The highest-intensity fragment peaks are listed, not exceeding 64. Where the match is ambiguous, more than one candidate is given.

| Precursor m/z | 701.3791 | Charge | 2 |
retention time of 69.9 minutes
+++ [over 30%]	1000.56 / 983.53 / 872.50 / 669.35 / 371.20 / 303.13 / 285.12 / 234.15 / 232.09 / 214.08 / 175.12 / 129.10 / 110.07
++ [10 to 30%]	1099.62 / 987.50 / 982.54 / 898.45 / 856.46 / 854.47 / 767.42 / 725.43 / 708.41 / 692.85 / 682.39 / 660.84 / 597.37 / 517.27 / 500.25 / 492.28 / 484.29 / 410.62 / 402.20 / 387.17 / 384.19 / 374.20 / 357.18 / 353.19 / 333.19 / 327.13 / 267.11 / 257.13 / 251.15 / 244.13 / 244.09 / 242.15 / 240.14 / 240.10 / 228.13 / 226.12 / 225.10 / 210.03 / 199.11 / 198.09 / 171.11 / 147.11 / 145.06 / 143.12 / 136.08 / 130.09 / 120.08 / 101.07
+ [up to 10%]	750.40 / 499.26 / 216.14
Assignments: 147.11 y1+ +K, 234.15 y2+ +S, 371.20 y3+ +H, 484.29 y4+ +L, 597.37 y5+ +L, 725.43 y6+ +Q, 872.50 y7+ +F, 1000.56 y8+ +Q, 1099.62 y9+ +V, 145.06 b2+ +SG, 232.09 b3+ +S, 303.13 b4+ +A, 402.20 b5+ +V, 129.10 y1-H2O+, 130.09 y1-NH3+, 216.14 y2-H2O+, 353.19 y3-H2O+, 982.54 y8-H2O+, 983.53 y8-NH3+, 214.08 b3-H2O+, 285.12 b4-H2O+, 384.19 b5-H2O+, 374.20 a5+, 143.12 int(AV-CO), 171.11 int(AV), 225.10 int(HS), 228.13 int(VQ), 242.15 int(QL), 251.15 int(LH), 101.07 immonium Q, 110.07 immonium H, 120.08 immonium F
Top hit: SGSAVQFQLLHSK
Conf.: secure
Runners-up: none
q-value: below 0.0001 | From protein: AP-2 complex subunit alpha (DPMN_008037, A0A9D4MXL7) | Location: 516-528 | Measured neutral mass: 1400.744 Da | Order taken from the database: S1-G2

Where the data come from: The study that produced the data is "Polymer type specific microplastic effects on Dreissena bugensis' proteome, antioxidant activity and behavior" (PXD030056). Species sampled: Dreissena rostriformis bugensis. Experimental condition: material: digestive gland. Proteolytic enzyme: trypsin. Acquisition was done on Q Exactive HF-X.